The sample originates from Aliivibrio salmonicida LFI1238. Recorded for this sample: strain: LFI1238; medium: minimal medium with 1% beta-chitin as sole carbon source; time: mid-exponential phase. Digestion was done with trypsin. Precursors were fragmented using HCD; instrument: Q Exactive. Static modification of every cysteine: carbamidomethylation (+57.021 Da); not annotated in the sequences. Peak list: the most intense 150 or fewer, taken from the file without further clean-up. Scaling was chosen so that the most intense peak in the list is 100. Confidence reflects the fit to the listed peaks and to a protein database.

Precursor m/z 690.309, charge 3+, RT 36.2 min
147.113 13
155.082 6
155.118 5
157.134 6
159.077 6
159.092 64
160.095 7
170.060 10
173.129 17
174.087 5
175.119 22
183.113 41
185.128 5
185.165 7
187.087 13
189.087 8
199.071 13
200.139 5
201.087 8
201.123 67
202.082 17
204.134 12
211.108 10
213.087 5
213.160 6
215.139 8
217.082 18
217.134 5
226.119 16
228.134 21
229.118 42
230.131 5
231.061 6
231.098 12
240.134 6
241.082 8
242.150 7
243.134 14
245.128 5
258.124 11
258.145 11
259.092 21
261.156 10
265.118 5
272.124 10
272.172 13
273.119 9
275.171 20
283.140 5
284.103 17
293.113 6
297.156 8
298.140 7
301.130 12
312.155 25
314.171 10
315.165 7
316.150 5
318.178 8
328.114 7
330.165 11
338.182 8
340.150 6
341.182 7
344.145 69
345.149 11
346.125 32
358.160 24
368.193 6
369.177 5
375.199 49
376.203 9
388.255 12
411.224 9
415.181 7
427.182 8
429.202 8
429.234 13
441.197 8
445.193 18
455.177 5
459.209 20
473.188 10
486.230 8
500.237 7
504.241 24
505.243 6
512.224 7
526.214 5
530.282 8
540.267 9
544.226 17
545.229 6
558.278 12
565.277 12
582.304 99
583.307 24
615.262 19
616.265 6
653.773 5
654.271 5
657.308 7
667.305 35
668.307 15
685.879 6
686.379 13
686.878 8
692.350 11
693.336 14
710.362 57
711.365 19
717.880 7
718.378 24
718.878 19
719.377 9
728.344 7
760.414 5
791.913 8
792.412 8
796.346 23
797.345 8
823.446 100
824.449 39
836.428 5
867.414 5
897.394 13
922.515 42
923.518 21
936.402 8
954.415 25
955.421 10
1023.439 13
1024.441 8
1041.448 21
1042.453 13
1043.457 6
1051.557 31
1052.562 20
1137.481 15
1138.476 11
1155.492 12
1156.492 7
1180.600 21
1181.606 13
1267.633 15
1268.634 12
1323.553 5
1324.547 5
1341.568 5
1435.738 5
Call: IDDIEAAWNSGTEYEGGNK
Probability correct: 99%
Modified residues: none; Cleavages seen: 15 of 18; Measured neutral mass: 2067.905 Da
Assigned peaks: y1+ (147.113), W immonium (159.092), W immonium isotope (160.095), a2+ (201.123), b2-H2O+ (211.108), b2+ (229.118), y2+ (261.156), internal-EAA (272.124), internal-IEA (314.171), a3+ (316.150), y3+ (318.178), internal-DIE-H2O (340.150), b3+ (344.145), b3+ isotope (345.149), internal-DIE (358.160), y4+ (375.199), y4+ isotope (376.203), internal-DDIE (473.188), y5-H2O+ (486.230), y5+ (504.241), y5+ isotope (505.243), y10-H2O++ (512.224), b6+ (657.308), y6+ (667.305), y6+ isotope (668.307), b7+ (728.344), y7+ (796.346), y7+ isotope (797.345), y8+ (897.394), y9-H2O+ (936.402), y9+ (954.415), y9+ isotope (955.421), y10-H2O+ (1023.439), y10-H2O+ isotope (1024.441), y10+ (1041.448), y10+ isotope (1042.453), y10+ 2nd isotope (1043.457), y11-H2O+ (1137.481), y11-H2O+ isotope (1138.476), y11+ (1155.492), y11+ isotope (1156.492), y12-H2O+ (1323.553), y12-H2O+ isotope (1324.547), y12+ (1341.568)